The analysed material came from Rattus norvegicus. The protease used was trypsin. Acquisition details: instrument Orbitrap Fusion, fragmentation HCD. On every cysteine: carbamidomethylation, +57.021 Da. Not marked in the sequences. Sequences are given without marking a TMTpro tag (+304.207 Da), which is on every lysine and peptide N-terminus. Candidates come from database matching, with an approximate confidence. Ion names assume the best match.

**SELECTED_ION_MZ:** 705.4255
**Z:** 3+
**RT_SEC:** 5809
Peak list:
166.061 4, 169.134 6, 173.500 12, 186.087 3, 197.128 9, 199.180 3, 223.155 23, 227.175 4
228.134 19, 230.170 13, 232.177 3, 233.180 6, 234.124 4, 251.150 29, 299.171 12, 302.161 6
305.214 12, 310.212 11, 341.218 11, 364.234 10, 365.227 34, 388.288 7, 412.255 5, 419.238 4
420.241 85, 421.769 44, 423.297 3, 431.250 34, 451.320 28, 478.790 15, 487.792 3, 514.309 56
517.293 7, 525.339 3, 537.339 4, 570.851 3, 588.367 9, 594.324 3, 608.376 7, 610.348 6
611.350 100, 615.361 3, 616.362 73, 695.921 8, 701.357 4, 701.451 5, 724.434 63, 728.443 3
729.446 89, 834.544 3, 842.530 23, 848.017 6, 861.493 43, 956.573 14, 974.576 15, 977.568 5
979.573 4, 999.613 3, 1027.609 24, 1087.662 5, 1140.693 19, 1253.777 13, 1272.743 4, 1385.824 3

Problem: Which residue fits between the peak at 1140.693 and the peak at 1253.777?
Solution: The gap is 113.084, which matches leucine or isoleucine (L/I), residue mass 113.084.

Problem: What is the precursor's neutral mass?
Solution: 2113.255 Da. Working: subtract the proton mass 1.00728 from the m/z, then multiply by 3.

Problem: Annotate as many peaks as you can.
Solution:
169.13: internal PV-CO
186.09: internal NA
197.13: internal PV
199.18: internal IL-CO
223.16: internal LH-CO
227.18: internal IL
228.13: internal LN
251.15: internal LH
299.17: internal LNA
305.21: cleaved tag
310.21: internal PVI
341.22: internal ILN
364.23: internal LLH
412.26: internal ILNA
420.24: b1
423.30: internal PVIL
431.25: y4++
451.32: y1
487.79: y5++
517.29: b2
537.34: internal PVILN
588.37: a3
594.32: y2-NH3
608.38: internal PVILNA
611.35: y2
616.36: b3
695.92: b10++
701.45: a4
724.43: y3
729.45: b4
842.53: b5
848.02: y12++
861.49: y4
956.57: b6
974.58: y5
999.61: a7
1027.61: b7
1087.66: y6
1140.69: b8
1253.78: b9
1272.74: y8
1385.82: y9

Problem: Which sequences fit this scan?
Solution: DPVILNALLHICK (99%)

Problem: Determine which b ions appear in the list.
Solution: b1, b2, b3, b4, b5, b6, b7, b8, b9 and b10.